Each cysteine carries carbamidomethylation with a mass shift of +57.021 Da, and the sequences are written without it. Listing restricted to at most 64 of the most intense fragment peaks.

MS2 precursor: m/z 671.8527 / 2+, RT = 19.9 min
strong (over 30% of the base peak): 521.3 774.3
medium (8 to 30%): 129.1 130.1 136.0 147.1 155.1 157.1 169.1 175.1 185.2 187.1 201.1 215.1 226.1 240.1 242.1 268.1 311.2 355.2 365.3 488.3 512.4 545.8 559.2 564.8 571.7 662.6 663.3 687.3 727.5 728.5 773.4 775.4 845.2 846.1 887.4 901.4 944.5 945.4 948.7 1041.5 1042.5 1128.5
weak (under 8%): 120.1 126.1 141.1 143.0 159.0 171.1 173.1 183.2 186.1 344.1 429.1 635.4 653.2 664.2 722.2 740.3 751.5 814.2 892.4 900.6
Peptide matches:
  DVSPGISQAEIAR (0.50)
  DVSPGLSQAEIAR (0.50)
Leucine and isoleucine cannot be told apart here.
Neutral mass: 1341.691 Da
Assignments for the first candidate:
175.1  y1
488.3  y4
559.2  y5
687.3  y6
344.1  y6^2
774.3  y7
887.4  y8
944.5  y9
1041.5  y10
521.3  y10^2
1128.5  y11
564.8  y11^2
215.1  b2
157.1  y1-H2O
187.1  a2
775.4  y7 isotope
945.4  y9 isotope
1042.5  y10 isotope

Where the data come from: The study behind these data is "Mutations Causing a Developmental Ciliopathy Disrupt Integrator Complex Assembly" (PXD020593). Species listed for the study: Drosophila melanogaster and Homo sapiens. Sample details: strain: S2. Proteolysis was carried out with trypsin. What were the spectra measured on? Orbitrap Fusion. MS2 resolution: low (0.5 m/z tolerance).